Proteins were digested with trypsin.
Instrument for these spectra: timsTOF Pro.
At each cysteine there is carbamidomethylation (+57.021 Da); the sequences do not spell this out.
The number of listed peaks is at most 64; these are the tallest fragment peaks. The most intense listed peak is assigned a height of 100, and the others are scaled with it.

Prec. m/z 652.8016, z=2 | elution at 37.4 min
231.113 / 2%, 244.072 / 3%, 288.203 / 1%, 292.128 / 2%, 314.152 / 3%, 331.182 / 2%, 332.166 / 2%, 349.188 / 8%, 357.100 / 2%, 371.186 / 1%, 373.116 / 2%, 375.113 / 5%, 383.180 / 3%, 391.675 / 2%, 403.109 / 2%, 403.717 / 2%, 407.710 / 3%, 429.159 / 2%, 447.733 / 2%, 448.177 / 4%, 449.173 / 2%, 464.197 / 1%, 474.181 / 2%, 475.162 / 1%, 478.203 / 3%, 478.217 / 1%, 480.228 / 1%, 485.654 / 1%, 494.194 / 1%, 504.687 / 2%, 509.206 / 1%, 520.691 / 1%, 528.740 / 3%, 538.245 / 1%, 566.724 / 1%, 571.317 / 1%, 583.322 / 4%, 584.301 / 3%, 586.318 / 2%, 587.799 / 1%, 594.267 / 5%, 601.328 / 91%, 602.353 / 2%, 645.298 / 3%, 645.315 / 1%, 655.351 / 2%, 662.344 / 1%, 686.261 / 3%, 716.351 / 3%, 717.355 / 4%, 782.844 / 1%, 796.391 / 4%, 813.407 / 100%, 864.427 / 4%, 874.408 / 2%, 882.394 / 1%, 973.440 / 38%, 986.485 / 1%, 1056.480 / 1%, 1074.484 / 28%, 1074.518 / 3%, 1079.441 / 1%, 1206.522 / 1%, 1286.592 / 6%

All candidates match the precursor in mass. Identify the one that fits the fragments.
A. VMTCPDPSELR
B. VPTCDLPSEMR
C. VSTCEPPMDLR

The peptide is VMTCPDPSELR (A). Matches among the b and y ions: 8 for A, 0 for B and 2 for C.

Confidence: near certain, 99%
Fragment annotation: 288.203 -> y2, 601.328 -> y5, 716.351 -> y6, 813.407 -> y7, 973.440 -> y8, 1074.484 -> y9, 231.113 -> b2, 332.166 -> b3, 583.322 -> y5-18, 584.301 -> y5-17, 796.391 -> y7-17, 478.217 -> y8-18(2+), 1056.480 -> y9-18, 528.740 -> y9-18(2+), 594.267 -> y10-18(2+), 314.152 -> b3-18, 474.181 -> b4-18, 686.261 -> b6-18, 373.116 -> int CPD, 429.159 -> int DPSE